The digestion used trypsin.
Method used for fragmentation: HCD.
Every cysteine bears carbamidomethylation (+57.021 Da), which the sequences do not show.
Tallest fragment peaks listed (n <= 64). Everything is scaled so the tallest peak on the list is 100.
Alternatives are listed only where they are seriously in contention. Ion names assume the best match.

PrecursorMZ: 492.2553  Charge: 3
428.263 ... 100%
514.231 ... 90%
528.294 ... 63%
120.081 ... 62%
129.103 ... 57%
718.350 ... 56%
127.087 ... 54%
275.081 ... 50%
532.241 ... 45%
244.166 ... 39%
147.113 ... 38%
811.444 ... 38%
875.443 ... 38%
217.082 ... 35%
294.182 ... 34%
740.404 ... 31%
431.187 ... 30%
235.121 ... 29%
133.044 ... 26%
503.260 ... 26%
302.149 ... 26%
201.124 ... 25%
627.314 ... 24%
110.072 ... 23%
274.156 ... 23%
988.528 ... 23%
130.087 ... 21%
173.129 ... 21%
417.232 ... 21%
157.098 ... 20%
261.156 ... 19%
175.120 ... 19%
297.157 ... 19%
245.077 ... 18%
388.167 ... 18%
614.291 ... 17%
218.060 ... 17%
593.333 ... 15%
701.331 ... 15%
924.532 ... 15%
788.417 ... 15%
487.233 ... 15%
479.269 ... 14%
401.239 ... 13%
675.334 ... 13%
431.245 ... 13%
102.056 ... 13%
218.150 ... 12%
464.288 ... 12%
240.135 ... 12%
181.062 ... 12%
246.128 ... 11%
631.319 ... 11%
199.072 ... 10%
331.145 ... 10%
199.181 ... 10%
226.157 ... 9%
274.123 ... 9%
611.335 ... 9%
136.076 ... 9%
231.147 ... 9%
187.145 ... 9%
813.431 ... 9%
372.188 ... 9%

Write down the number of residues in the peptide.
13 residues.

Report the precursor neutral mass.
The value is 1473.744 Da, the product of (m/z − 1.00728) and 3.

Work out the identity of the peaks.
{"147.11": "y(1)", "294.18": "y(2)", "431.25": "y(3)", "528.29": "y(4)", "675.33": "y(5)", "788.42": "y(6)", "875.44": "y(7)", "988.53": "y(8)", "631.32": "y(10)++", "157.10": "b(2)", "487.23": "b(5)", "130.09": "y(1)-NH3", "611.34": "y(5)-CH4SO", "811.44": "y(7)-CH4SO", "924.53": "y(8)-CH4SO", "129.10": "a(2)", "275.08": "int(GGC)", "331.15": "int(GCL)", "388.17": "int(GGCL)", "110.07": "Imm-H", "120.08": "Imm-F", "133.04": "Imm-C(cam)"}

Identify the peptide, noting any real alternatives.
VGGCLLSLM(+15.99)PHFK, probability 99%

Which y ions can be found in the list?
y1, y2, y3, y4, y5, y6, y7, y8 and y10.